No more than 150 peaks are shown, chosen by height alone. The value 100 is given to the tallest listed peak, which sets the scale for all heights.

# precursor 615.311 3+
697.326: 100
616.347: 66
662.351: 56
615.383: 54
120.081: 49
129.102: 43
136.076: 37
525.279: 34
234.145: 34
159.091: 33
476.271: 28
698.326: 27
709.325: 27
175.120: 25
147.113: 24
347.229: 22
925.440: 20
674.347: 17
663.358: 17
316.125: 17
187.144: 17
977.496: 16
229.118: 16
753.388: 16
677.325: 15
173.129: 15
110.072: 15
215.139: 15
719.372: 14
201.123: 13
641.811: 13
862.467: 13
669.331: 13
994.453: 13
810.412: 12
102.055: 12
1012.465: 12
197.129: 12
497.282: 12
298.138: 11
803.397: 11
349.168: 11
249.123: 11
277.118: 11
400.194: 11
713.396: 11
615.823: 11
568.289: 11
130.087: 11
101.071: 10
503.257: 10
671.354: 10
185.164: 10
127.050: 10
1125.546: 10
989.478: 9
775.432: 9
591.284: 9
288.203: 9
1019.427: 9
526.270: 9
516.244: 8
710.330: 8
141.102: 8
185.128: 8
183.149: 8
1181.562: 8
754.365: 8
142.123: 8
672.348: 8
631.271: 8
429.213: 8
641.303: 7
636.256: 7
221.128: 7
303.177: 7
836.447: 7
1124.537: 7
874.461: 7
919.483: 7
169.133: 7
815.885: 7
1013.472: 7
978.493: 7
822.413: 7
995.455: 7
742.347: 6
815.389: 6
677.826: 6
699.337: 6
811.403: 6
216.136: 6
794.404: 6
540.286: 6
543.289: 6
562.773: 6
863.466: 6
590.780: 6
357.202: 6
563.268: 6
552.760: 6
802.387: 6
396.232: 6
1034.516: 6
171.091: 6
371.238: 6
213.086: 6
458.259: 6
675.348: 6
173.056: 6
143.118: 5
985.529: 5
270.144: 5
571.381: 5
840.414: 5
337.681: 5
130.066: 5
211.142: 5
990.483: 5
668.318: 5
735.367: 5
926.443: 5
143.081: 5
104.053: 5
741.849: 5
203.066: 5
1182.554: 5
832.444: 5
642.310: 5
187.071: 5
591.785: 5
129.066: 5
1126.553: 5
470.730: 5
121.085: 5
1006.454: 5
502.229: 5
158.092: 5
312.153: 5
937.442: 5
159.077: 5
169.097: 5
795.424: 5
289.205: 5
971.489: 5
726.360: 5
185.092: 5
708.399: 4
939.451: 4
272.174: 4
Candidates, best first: not identified
Observed mass: 1842.911 Da

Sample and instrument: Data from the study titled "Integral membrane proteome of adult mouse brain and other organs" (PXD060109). organism=Mus musculus. Recorded for this sample: genotype: wild type; material: skeletal muscle; extract: integral membrane fraction (carbonate-extracted); time: adult. Enzyme: trypsin.